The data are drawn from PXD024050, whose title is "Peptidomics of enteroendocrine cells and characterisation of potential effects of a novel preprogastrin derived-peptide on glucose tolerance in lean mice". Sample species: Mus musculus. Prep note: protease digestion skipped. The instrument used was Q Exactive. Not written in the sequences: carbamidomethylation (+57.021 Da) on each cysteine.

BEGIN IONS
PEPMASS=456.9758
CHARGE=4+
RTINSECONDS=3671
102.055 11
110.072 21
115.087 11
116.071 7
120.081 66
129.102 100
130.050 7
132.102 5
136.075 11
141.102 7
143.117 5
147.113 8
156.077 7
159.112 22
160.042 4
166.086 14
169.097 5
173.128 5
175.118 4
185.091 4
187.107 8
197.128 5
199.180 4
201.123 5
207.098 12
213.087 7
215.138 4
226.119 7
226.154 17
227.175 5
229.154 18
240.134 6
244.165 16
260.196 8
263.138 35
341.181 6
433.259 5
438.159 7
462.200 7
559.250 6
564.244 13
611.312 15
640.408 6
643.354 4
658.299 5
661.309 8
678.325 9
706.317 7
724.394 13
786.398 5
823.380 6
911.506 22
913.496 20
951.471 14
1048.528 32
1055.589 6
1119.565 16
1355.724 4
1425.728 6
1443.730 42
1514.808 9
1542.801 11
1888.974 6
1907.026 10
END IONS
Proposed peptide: MKSDPFAPKTDSEKPF (99%)
Precursor error: -1.3 ppm; Share of listed intensity explained: 28%; Organism: Mus musculus; Measured neutral mass: 1823.874 Da
Ion assignments: immonium E (102.055) | immonium F (120.081) | y1 (166.086) | y2 (263.138) | b4 (462.200) | b5 (559.250) | int(PKTDSE) (658.299) | a6 (678.325) | b6 (706.317) | y7 (823.380) | y8 (951.471) | y9 (1048.528) | y10 (1119.565)